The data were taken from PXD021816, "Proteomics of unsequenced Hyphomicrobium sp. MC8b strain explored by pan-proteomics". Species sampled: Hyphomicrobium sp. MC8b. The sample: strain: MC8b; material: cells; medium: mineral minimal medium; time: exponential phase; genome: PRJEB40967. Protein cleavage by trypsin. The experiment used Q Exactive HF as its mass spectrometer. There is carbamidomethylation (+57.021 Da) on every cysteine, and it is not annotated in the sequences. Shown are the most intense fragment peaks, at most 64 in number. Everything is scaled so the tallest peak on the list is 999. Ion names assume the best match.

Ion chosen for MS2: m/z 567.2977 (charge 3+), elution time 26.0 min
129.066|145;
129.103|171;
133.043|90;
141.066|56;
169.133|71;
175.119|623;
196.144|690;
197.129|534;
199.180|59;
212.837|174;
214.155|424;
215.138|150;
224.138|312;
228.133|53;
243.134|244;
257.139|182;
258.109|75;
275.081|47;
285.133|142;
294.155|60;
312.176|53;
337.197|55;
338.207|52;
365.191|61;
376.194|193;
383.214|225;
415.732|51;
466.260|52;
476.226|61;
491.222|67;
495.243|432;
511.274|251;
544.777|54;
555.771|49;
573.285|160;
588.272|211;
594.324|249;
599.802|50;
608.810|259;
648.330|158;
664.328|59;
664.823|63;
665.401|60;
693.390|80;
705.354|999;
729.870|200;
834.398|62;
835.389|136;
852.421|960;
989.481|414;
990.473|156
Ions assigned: 175.12: y1+, 312.18: y2+, 383.21: y3+, 511.27: y4+, 648.33: y5+, 705.35: y6+, 852.42: y7+, 989.48: y8+, 495.24: y8++, 544.78: y9++, 573.29: y10++, 608.81: y11++, 729.87: y13++, 835.39: y7-NH3+, 664.33: y12-H2O++, 664.82: y12-NH3++, 224.14: b2-H2O+, 338.21: b3-NH3+, 466.26: b4-H2O+, 594.32: b6-H2O+, 693.39: b7-H2O+, 415.73: b8-H2O++, 214.16: a2+, 129.07: internal AG, 215.14: internal LE-CO, 228.13: internal AGV, 243.13: internal LE, 257.14: internal HF-CO, 258.11: internal EAG, 285.13: internal HF, 294.16: internal GVH, 365.19: internal AGVH
Putative peptide: QLLEAGVHFGHQAHR [99%]
Formula: C75H114N26O20
Theoretical neutral mass: 1698.8703 Da
Mass error: +0.6 ppm
Bonds covered: 12 of 14
Stretches of unproven order: Q1-L2, L3-E4